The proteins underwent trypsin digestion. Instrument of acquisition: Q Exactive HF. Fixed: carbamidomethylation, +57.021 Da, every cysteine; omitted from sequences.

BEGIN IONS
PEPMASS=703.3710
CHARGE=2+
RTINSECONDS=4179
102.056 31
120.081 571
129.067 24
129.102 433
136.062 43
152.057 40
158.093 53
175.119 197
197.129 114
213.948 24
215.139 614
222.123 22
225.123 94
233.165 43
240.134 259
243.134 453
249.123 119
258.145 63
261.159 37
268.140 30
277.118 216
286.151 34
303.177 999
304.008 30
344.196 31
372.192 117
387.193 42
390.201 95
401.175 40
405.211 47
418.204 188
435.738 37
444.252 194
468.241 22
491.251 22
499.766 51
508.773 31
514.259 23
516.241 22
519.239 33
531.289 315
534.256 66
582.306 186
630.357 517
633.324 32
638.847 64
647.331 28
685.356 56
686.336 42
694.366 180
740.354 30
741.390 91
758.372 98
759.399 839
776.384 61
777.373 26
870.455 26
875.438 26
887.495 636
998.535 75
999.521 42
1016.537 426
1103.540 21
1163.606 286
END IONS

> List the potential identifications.
  ELFEKEVIDGAR (0.99)

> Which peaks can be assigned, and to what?
175.119,y1
303.177,y3
418.204,y4
531.289,y5
630.357,y6
759.399,y7
887.495,y8
444.252,y8++
1016.537,y9
508.773,y9++
1163.606,y10
582.306,y10++
638.847,y11++
243.134,b2
390.201,b3
519.239,b4
776.384,b6
158.093,y1-NH3
286.151,y3-NH3
401.175,y4-NH3
514.259,y5-NH3
741.390,y7-H2O
435.738,y8-NH3++
998.535,y9-H2O
499.766,y9-H2O++
225.123,b2-H2O
372.192,b3-H2O
758.372,b6-H2O
102.056,a1
215.139,a2
491.251,a4
694.366,p-H2O++
129.067,int GA
233.165,int LF-CO
240.134,int EK-H2O
249.123,int FE-CO
258.145,int EK
261.159,int LF
277.118,int FE
405.211,int FEK
534.256,int FEKE
120.081,F immonium

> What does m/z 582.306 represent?
It is y10++ at m/z 582.306: the last 10 residues (FEKEVIDGAR), charge 2+.